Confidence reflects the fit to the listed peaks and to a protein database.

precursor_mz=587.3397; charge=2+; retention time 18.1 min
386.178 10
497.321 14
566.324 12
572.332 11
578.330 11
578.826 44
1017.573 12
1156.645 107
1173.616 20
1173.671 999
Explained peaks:
| m/z | ion |
|---|---|
| 497.321 | b5 |
| 578.330 | parent-H2O++ |
| 578.826 | parent-NH3++ |
| 1017.573 | y10 |
| 1173.671 | parent |
Top candidate: RAGLVTTNSVR (0.60) or none of these (0.40)
Observed mass: 1172.665 Da

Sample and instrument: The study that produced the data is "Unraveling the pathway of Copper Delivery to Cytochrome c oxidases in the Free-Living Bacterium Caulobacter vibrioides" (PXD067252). Source species: Caulobacter vibrioides NA1000. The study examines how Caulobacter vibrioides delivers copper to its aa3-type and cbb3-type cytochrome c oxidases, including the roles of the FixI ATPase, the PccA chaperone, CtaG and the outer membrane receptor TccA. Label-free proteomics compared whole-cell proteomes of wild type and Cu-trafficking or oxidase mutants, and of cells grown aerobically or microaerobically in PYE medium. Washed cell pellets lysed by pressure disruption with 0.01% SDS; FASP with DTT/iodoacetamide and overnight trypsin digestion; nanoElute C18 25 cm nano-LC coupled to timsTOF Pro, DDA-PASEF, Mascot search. The sample: strain: NA1000; material: whole cells. Digestion of the proteins employed trypsin. Instrument of acquisition: timsTOF Pro.